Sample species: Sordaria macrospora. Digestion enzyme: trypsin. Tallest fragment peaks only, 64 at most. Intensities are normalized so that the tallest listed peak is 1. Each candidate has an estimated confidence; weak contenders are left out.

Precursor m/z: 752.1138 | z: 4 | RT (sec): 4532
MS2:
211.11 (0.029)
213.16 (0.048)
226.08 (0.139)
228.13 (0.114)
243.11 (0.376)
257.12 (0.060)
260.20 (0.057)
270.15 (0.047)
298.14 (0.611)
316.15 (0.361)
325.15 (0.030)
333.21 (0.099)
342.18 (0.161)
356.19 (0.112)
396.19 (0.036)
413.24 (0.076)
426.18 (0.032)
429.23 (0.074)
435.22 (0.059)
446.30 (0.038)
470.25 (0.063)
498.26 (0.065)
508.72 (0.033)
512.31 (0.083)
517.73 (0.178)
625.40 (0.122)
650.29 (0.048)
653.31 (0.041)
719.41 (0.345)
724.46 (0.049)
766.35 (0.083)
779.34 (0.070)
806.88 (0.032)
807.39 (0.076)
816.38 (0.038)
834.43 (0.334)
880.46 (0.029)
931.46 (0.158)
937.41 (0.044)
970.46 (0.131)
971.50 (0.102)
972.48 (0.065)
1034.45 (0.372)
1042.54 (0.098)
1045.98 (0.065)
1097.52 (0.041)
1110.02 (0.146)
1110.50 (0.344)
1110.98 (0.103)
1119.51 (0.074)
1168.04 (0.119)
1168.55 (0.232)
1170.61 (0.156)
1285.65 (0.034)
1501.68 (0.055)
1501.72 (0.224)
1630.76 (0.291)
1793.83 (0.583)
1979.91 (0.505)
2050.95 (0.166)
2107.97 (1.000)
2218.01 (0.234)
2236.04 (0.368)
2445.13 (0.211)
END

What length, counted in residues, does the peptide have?
Number of residues: 26.

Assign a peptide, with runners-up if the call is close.
DSLINQVQGAWYESEDKAHN(deam)SWLSVK, very strong, 99%

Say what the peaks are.
2107.97 y18, 298.14 b3-18, 1793.83 y15, 1979.91 y16, 243.11 internal-NQ, 2236.04 y19, 316.15 b3, 719.41 y6, 834.43 y7, 1630.76 y14, 2218.01 y19-18, 1501.72 y13, 2445.13 y21-18, 2050.95 y17, 342.18 internal-NQV, 1170.61 y10, 1168.04 y20^2, 228.13 internal-IN, 356.19 internal-INQ, 971.50 y8, 333.21 y3, 1042.54 y9, 807.39 y14-17^2, 429.23 b4, 1045.98 y18-17^2, 257.12 internal-QGA, 446.30 y4, 1285.65 y11, 806.88 y14-18^2, 880.46 b8-18

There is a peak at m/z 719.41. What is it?
mz=719.41; ion=y6; description=the last 6 residues (SWLSVK), charge 1+

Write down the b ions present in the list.
b3 and b4.

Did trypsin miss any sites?
Uncut after K17; total 1.

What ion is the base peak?
The peak at m/z 2107.97 comes from y18, that is, the last 18 residues (GAWYESEDKAHNSWLSVK), charge 1+.